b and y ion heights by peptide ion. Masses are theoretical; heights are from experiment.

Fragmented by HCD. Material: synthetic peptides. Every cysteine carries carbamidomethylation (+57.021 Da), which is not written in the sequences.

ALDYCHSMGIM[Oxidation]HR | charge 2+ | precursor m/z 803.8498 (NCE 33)
175.119 76.0 y1
185.128 48.3 b2
300.155 100.0 b3
312.178 14.6 y2
459.213 11.5 y3
463.219 13.7 b4
492.729 32.4 y8 2+
629.319 38.1 y5
760.359 27.1 y6
847.391 69.2 y7
984.450 42.3 y8

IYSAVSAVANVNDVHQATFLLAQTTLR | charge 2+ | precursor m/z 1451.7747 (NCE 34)
175.119 20.9 y1
288.203 21.3 y2
435.224 29.2 b4
534.292 65.3 b5
621.324 15.0 b6
692.361 56.0 b7
791.430 17.1 b8
862.467 100.0 b9
1107.581 24.1 b21 2+
1141.616 32.7 y21 2+

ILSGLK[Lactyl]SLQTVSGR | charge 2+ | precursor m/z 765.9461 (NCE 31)
175.119 13.1 y1
227.175 34.2 b2
232.140 10.8 y2
314.207 15.0 b3
319.172 35.0 y3
371.229 26.9 b4
418.241 16.3 y4
484.313 7.5 b5
519.289 33.8 y5
524.293 11.7 y9 2+
580.835 3.8 y10 2+
609.346 1.5 y11 2+
647.347 34.5 y6
652.862 9.8 y12 2+
684.429 4.8 b6
709.404 4.7 y13 2+
760.431 27.7 y7
771.461 2.8 b7
847.463 100.0 y8
884.545 0.2 b8
1012.604 1.0 b9
1047.579 84.2 y9
1113.651 1.9 b10
1160.663 6.8 y10
1212.720 0.4 b11
1217.685 21.9 y11
1304.717 56.2 y12
1417.801 4.1 y13